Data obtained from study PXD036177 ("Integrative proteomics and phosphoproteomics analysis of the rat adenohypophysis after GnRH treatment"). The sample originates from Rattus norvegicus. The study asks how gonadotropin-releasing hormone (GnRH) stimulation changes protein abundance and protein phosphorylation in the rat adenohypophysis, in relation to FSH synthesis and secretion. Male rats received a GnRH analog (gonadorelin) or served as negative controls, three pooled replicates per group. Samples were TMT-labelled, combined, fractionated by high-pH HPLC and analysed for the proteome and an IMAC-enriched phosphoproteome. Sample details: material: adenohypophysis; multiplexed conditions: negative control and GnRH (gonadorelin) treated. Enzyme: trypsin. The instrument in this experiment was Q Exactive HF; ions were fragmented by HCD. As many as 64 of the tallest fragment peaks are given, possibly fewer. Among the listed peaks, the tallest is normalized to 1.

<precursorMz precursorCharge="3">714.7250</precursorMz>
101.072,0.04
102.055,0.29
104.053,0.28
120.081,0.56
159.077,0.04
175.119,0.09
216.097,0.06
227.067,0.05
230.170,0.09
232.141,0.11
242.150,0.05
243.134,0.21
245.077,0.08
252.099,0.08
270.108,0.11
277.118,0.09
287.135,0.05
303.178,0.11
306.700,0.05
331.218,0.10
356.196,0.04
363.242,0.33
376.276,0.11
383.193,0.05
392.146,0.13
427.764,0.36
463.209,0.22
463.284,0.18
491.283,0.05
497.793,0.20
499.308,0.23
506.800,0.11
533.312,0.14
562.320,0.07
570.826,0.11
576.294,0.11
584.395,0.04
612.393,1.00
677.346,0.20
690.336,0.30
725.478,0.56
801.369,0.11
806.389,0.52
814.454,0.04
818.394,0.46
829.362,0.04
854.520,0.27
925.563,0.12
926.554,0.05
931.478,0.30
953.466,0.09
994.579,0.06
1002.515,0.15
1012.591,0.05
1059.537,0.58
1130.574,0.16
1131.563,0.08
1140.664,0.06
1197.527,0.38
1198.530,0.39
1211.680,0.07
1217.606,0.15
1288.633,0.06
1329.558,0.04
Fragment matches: Imm-Q at 101.072, Imm-E at 102.055, internal-AS at 159.077, y1+ at 175.119, internal-SAG at 216.097, cleaved tag at 230.170, y2+ at 232.141, internal-IQ at 242.150, internal-LE at 243.134, internal-ASAG at 287.135, y3+ at 303.178, b1+ at 331.218, internal-IQN at 356.196, y4+ at 463.209, b3+ at 499.308, y5+ at 576.294, a4+ at 584.395, b4+ at 612.393, y6+ at 690.336, b5+ at 725.478, y7-NH3+ at 801.369, y7+ at 818.394, b6+ at 854.520, b7+ at 925.563, y8+ at 931.478, b8-H2O+ at 994.579, y9+ at 1002.515, b8+ at 1012.591, y10+ at 1059.537, y11+ at 1130.574, b11+ at 1211.680, y12+ at 1217.606, y13+ at 1288.633
Proposed sequence: [+229.1629]-TPAILEASAGAIQNLC[+57.0215]AGR (high)
Modifications: a TMT 6/10/11-plex tag on the N-terminus and carbamidomethylation on C16
Calculated monoisotopic mass: 2141.1466 Da
Precursor error: +3.1 ppm
Explained intensity: 56%
Bonds covered: 17 of 18
Protein: Catenin delta 1 (Ctnnd1, A0ABK0LIE1)
Location: 677-695
Order taken from the database: P2-A3